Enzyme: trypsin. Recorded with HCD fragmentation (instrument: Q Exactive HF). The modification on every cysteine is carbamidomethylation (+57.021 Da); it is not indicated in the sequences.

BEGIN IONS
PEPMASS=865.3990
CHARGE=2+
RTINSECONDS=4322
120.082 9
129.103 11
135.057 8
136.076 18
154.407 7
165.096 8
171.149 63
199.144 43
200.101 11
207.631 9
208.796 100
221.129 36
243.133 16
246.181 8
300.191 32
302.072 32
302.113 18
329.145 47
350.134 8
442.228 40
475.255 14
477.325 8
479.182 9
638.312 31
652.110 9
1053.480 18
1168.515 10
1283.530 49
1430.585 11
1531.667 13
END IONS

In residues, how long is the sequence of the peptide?
The peptide has 15 residues.

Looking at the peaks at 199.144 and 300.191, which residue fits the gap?
Subtraction gives 101.047, which matches the residue mass of threonine (T) (101.048).

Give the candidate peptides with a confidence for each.
VVTFDDSDNVYNDVK [almost certain]

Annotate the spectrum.
immonium F = 120.08; y1-H2O = 129.10; immonium Y = 136.08; a2 = 171.15; b2 = 199.14; y2 = 246.18; b3 = 300.19; int DNV = 329.15; y4 = 475.26; y5 = 638.31; y9 = 1053.48; y10 = 1168.52; y11 = 1283.53; y12 = 1430.59; y13 = 1531.67